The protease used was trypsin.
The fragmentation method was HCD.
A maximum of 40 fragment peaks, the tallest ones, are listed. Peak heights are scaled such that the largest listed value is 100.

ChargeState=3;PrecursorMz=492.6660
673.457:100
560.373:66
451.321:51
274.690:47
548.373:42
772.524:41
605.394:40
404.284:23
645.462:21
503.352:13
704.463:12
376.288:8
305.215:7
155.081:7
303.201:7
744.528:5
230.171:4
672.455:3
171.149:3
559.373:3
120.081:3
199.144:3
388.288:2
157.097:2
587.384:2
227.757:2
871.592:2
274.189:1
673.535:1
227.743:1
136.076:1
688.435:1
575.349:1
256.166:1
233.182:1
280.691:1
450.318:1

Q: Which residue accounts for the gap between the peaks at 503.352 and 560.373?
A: The distance between the peaks is 57.021, which fits the residue mass of glycine (G), 57.021.

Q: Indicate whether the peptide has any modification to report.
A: Yes. The peptide carries the following: a TMTpro tag on the N-terminus and a TMTpro tag on K9.

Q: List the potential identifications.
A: [TMTpro]-VVGLVVGPK[TMTpro]
Assignment confidence: 99%

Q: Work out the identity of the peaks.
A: GP internal = 155.081 | VG internal = 157.097 | VV-CO internal = 171.149 | VV internal = 199.144 | VVG internal = 256.166 | y2++ = 274.690 | y3++ = 303.201 | tag ion = 305.215 | a1+ = 376.288 | b1+ = 404.284 | y1+ = 451.321 | b2+ = 503.352 | y2+ = 548.373 | b3+ = 560.373 | y3-H2O+ = 587.384 | y3+ = 605.394 | a4+ = 645.462 | b4+ = 673.457 | y4+ = 704.463 | a5+ = 744.528 | b5+ = 772.524 | b6+ = 871.592

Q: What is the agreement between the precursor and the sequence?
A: The deviation from the calculated m/z of 492.6650 is +2.0 ppm.